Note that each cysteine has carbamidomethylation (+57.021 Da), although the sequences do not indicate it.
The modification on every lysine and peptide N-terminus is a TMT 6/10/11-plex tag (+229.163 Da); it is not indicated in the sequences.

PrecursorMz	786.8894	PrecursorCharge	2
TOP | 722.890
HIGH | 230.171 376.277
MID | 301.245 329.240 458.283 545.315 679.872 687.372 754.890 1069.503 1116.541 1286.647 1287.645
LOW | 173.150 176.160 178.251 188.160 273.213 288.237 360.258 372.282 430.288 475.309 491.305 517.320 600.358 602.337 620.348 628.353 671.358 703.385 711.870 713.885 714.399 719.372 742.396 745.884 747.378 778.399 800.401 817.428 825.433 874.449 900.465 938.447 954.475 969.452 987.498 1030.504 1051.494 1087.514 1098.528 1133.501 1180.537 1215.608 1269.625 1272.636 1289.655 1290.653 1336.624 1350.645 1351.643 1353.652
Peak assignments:
- 230.171: whole tag
- 376.277: y1
- 754.890: prec-CH4SO++
- 301.245: a1
- 458.283: b2
- 329.240: b1
- 545.315: b3
- 491.305: y2
- 517.320: a3
- 742.396: b5-CH4SO
- 817.428: y5-CH4SO
- 430.288: a2
- 628.353: b4-CH4SO
- 703.385: y4-CH4SO
- 620.348: y3
- 1133.501: b8-CH4SO
- 602.337: y3-H2O
- 1051.494: y7-CH4SO
- 1180.537: y8-CH4SO
Assignment: VESM[+15.9949]NM[+15.9949]EDK
Match confidence: 99%
Precursor mass error: +4.2 ppm
Protein: Transcription termination/antitermination protein NusG (nusG, B8G1U9)
Residues: 26-34
Protein's organism: Desulfitobacterium hafniense

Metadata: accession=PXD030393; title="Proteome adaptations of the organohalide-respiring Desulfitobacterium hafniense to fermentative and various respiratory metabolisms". Organism: Desulfitobacterium hafniense DCB-2. Sample details: strain: DCB-2; material: cells; extract: OFF-Gel peptide fraction; fraction: 01. The peptides result from digestion with trypsin. Acquired on Orbitrap Fusion Lumos with HCD.